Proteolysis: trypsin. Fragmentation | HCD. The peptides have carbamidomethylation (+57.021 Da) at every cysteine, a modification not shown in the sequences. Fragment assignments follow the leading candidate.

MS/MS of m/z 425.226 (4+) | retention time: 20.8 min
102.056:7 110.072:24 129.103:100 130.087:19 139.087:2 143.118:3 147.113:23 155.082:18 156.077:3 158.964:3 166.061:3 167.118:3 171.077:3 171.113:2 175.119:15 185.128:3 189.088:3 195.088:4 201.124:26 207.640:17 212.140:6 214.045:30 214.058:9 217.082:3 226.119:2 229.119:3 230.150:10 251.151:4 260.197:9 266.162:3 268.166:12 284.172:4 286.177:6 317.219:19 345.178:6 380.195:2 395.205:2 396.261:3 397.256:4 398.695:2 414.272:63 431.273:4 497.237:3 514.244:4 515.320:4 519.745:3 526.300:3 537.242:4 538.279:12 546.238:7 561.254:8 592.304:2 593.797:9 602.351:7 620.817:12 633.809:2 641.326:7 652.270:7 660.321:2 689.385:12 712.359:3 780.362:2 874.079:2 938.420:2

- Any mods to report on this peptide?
  None to report.

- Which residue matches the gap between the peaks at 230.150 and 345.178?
  Taking the difference yields 115.028, in agreement with aspartate (D), residue mass 115.027.

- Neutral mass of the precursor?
  1696.875 Da, found by subtracting 1.00728 from the m/z and multiplying the difference by 4.

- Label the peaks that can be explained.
  147.113 (y1 +K), 260.197 (y2 +L), 317.219 (y3 +G), 414.272 (y4 +P), 207.640 (y4 2+), 515.320 (y5 +T), 602.351 (y6 +S), 689.385 (y7 +S), 592.304 (y11 2+), 395.205 (y11 3+), 620.817 (y12 2+ +G), 230.150 (b2 +TK), 345.178 (b3 +D), 129.103 (y1-H2O), 130.087 (y1-NH3), 396.261 (y4-H2O), 212.140 (b2-H2O), 633.809 (b12-H2O 2+), 268.166 (int PGL), 110.072 (immonium H)

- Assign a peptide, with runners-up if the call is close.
  TKDLGHNDKSSTPGLK
Reliability: very high, 99%

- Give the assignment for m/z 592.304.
  The annotation at m/z 592.304 is y11 2+, which stands for the last 11 residues (HNDKSSTPGLK), charge 2+.